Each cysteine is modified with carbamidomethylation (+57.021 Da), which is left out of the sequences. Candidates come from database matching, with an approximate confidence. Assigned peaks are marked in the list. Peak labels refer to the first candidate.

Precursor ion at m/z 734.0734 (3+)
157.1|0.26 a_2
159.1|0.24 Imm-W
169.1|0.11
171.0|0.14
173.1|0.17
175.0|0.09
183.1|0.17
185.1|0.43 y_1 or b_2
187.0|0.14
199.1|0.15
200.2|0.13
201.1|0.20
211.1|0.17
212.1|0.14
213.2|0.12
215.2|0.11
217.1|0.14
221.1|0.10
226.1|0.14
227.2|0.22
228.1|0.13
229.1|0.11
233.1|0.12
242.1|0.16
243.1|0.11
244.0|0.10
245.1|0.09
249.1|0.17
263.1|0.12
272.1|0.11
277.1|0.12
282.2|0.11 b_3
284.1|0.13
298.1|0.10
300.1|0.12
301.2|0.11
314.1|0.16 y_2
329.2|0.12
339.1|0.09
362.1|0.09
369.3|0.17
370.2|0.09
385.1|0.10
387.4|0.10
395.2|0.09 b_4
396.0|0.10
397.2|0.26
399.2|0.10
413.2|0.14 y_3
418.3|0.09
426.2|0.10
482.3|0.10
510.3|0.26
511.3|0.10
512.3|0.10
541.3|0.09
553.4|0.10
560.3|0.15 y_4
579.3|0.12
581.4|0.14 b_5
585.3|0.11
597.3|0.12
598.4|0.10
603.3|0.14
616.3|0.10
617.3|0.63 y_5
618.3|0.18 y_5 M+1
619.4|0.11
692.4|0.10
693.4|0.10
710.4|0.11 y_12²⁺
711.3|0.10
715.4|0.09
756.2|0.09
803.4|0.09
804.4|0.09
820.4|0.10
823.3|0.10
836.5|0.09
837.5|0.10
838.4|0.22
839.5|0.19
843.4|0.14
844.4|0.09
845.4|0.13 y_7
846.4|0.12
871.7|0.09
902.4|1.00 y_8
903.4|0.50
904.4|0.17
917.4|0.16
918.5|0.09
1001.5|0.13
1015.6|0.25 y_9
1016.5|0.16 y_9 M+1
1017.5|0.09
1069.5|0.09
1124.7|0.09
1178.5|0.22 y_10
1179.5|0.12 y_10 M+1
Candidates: {"ALPLWLSLQYLGLDGFVER[Label:13C(6)15N(4)]": "confident"}
Molecular formula: C99[13C]6H160N20[15N]4O27 | Calculated mass: 2199.1967 Da | Bonds covered: 12 of 18 | Observed mass: 2199.198 Da | Order taken from the database: A1-P3, L6-S7, L8-Q9, L13-D14, E18-R19

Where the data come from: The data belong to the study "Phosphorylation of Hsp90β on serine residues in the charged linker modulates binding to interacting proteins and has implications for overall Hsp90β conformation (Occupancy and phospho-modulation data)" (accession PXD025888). The sample is from Homo sapiens. For these measurements the instrument was Orbitrap Fusion. Fragment masses are of low resolution, good to about 0.5 m/z.